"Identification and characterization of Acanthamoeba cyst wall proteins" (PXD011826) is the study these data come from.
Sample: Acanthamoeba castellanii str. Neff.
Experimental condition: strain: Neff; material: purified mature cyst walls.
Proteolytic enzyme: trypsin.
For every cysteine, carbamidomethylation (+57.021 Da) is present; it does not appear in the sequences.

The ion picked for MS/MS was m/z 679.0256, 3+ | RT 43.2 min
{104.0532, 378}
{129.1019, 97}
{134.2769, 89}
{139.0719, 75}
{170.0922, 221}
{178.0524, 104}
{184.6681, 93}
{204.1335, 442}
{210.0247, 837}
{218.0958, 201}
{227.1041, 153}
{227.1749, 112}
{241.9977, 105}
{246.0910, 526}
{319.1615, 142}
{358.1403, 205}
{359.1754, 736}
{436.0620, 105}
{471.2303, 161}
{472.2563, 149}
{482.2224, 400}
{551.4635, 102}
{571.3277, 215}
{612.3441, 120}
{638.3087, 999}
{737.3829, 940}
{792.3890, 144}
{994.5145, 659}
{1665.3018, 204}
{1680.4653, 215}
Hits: {"NMIIVPEMIGSIVGVYN[Deamidated]GK": "99%"}
Precursor error: +1.0 ppm
Explained intensity: 71%
Protein match: Ribosomal protein S19, putative (ACA1_067910, L8HD98)
Location: 49-67
Organism: Acanthamoeba castellanii
Neutral mass: 2034.055 Da
Residues whose order the peaks leave open: N1-M2, P6-I9, G10-I12, G14-V15, G18-K19
Peak assignments: [(104.0532, "immonium M"), (129.1019, "y1-H2O"), (204.1335, "y2"), (218.0958, "a2"), (227.1041, "PE internal"), (227.1749, "II internal"), (246.0910, "b2"), (319.1615, "y3"), (358.1403, "PEM internal"), (359.1754, "b3"), (472.2563, "b4"), (482.2224, "y4"), (571.3277, "b5"), (638.3087, "y6"), (737.3829, "y7"), (994.5145, "y10")]